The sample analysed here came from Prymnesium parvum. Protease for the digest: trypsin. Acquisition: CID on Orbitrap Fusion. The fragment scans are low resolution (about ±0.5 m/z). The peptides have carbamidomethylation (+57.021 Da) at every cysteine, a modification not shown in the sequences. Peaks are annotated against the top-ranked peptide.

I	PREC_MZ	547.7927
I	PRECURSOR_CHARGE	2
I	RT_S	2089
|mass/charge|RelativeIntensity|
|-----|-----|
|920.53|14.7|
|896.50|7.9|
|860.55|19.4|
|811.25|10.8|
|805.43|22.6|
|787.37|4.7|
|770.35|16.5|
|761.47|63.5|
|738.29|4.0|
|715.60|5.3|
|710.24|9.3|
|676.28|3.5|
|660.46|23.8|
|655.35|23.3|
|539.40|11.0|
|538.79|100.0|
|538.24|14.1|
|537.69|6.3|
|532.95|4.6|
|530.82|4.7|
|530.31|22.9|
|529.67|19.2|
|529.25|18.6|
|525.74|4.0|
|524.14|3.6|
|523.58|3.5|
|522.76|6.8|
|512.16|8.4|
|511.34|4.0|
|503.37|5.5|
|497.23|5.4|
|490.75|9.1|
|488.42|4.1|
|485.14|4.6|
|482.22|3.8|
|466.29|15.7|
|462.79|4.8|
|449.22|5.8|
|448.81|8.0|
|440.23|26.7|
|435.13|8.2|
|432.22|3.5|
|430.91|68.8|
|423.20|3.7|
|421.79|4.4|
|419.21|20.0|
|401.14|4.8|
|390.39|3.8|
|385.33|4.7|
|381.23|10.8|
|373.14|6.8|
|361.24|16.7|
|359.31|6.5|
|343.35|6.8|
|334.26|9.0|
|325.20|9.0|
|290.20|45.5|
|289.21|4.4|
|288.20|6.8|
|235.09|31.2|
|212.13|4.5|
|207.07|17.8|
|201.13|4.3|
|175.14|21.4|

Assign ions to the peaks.
175.14 = y_1, 290.20 = y_2, 419.21 = y_3, 660.46 = y_5, 761.47 = y_6, 381.23 = y_6²⁺, 860.55 = y_7, 430.91 = y_7²⁺, 466.29 = y_8²⁺, 235.09 = b_2, 334.26 = b_3, 435.13 = b_4, 805.43 = b_7, 920.53 = b_8, 401.14 = y_3-H2O, 207.07 = a_2, 530.31 = b_5-H2O or y_4-NH3, 538.79 = precursor-H2O²⁺

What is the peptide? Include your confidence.
YAVTLKEDR (confidence 99%)

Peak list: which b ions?
b2, b3, b4, b7 and b8.